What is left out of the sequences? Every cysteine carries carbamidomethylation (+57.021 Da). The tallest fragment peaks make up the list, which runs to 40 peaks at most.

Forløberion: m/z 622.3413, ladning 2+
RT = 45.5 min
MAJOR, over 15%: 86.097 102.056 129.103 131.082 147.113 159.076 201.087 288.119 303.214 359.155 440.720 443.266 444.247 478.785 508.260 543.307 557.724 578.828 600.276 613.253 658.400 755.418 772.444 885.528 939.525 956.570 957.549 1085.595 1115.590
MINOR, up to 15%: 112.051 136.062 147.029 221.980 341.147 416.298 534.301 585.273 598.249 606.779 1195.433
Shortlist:
#1 SAEALNNQIRK (high)
PTMs: none
Formula: C51H90N18O18
Calculated mass: 1242.6680 Da
Error: -0.0 ppm
Explained intensity: 74%
Cleavages seen: 9 of 10
Residues whose order the peaks leave open: N7-Q8
Assignments: imm. L/I at 86.097; imm. E at 102.056; y1-H2O at 129.103; a2 at 131.082; y1 at 147.113; b2 at 159.076; internal-AE at 201.087; b3 at 288.119; y2 at 303.214; b4-H2O at 341.147; b4 at 359.155; y3 at 416.298; y7++ at 443.266; y8++ at 478.785; y9-H2O++ at 534.301; y9++ at 543.307; y10++ at 578.828; y5 at 658.400; y6-NH3 at 755.418; y6 at 772.444; y7 at 885.528; y8 at 956.570

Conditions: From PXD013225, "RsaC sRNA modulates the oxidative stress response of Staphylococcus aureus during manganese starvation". Sample from Staphylococcus aureus. The sample: material: cytoplasmic proteins; method: label-free nanoLC-MS/MS. Proteolytic enzyme: trypsin.